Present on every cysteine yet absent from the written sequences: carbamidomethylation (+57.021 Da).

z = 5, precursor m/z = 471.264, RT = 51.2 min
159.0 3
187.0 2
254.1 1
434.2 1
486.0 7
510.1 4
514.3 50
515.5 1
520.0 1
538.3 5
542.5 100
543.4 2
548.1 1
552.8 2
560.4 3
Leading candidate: DALLRQNEQLHRNVKINYK
Confidence: possible, 60%
Other candidates: anything else [possible, 40%]
Precursor neutral mass: 2351.284 Da
Matched peaks:
159.0 3 a2
187.0 2 b2
254.1 1 unassigned
434.2 1 unassigned
486.0 7 unassigned
510.1 4 unassigned
514.3 50 unassigned
515.5 1 unassigned
520.0 1 unassigned
538.3 5 unassigned
542.5 100 unassigned
543.4 2 unassigned
548.1 1 unassigned
552.8 2 unassigned
560.4 3 unassigned

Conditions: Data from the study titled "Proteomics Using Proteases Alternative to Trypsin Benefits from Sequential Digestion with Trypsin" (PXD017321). The sample was prepared from Schizosaccharomyces pombe OY26. Recorded for this sample: strain: oy26; material: whole cell lysate; extract: in-gel digest with AspN. Proteins were subjected to digestion with Asp-N. Precursors were fragmented using CID; instrument: LTQ Orbitrap Elite. Fragment tolerance: 0.5 m/z.